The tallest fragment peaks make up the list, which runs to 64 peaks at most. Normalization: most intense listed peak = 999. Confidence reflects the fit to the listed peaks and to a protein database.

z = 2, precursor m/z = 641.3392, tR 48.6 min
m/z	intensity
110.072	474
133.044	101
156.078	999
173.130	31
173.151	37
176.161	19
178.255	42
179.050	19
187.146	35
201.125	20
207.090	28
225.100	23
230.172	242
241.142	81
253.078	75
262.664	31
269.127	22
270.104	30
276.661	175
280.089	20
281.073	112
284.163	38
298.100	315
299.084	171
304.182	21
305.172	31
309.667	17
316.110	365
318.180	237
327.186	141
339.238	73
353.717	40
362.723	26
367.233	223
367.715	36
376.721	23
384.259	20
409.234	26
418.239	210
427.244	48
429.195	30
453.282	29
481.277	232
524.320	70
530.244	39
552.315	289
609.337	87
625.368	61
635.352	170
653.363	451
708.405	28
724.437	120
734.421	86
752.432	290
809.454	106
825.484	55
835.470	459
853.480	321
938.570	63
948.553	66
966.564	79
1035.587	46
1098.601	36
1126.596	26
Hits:
1) (+229.16)-HNATVTIC(+57.02)H (0.99)
Mods: a TMT 6/10/11-plex tag on the N-terminus and carbamidomethylation on C8; Chemical formula: C51[13C]4H89N16[15N]O16S; Calculated monoisotopic mass: 1280.6498 Da; Share of listed intensity explained: 82%; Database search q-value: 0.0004; From protein: Bifunctional protein FolD 2 (folD2, Q24UZ7); Residues: 180-188; Species: Desulfitobacterium hafniense; Neutral mass: 1280.664 Da
Peaks accounted for: 110.072 (H immonium), 133.044 (C(cam) immonium), 156.078 (y_1), 173.130 (internal TV-CO), 201.125 (internal TV), 230.172 (tag ion), 298.100 (y_2-H2O), 316.110 (y_2), 318.180 (b_4-H2O++), 327.186 (b_4++), 339.238 (a_1), 367.233 (b_1), 367.715 (b_5-H2O++), 376.721 (b_5++), 418.239 (b_6-H2O++), 427.244 (b_6++), 429.195 (y_3), 453.282 (a_2), 481.277 (b_2), 524.320 (a_3), 530.244 (y_4), 552.315 (b_3), 625.368 (a_4), 635.352 (b_4-H2O), 653.363 (b_4), 724.437 (a_5), 734.421 (b_5-H2O), 752.432 (b_5), 825.484 (a_6), 835.470 (b_6-H2O), 853.480 (b_6), 938.570 (a_7), 948.553 (b_7-H2O), 966.564 (b_7), 1098.601 (a_8), 1126.596 (b_8)

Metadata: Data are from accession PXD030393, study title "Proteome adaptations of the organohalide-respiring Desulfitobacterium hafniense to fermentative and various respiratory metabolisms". Material from Desulfitobacterium hafniense DCB-2 was analysed. Recorded for this sample: strain: DCB-2; material: cells; extract: OFF-Gel peptide fraction; fraction: 10. The protease used was trypsin. For these measurements the instrument was Orbitrap Fusion Lumos and fragmentation was done by HCD.